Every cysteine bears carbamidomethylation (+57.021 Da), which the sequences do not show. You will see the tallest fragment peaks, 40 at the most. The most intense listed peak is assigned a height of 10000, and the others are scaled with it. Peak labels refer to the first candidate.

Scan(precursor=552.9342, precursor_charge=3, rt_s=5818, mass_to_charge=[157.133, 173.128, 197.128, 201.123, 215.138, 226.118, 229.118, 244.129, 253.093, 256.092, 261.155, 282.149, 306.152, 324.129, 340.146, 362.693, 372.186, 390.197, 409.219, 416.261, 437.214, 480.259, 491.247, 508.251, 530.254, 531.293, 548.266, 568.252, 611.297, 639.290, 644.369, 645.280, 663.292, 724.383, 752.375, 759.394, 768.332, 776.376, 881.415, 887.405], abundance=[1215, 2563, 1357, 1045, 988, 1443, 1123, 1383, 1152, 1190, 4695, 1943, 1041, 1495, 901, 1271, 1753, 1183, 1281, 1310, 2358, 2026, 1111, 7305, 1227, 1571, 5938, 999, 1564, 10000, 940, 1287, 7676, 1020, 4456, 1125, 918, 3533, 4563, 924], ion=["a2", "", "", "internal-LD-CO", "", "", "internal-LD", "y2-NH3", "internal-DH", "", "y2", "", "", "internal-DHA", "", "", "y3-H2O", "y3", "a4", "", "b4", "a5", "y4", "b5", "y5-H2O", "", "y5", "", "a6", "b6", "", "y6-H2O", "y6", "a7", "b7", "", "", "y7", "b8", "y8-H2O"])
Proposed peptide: ALDHAMIELDGTENK, confident
Modified residues: none
Molecular formula: C69H113N19O26S
Theoretical neutral mass: 1655.7825 Da
Source protein: Enolase (eno, Q9HXZ5)
Position in protein: 89-103
Protein's organism: Pseudomonas aeruginosa
Stretches of unproven order: A1-H4, N14-K15

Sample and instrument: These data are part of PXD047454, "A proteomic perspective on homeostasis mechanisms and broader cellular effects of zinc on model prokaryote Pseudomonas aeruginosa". Sample species: Pseudomonas aeruginosa PAO1. Recorded for this sample: material: cells; medium: M9 minimal medium; time: 16 h (mid-log phase). Digested with trypsin. Instrument used: Q Exactive.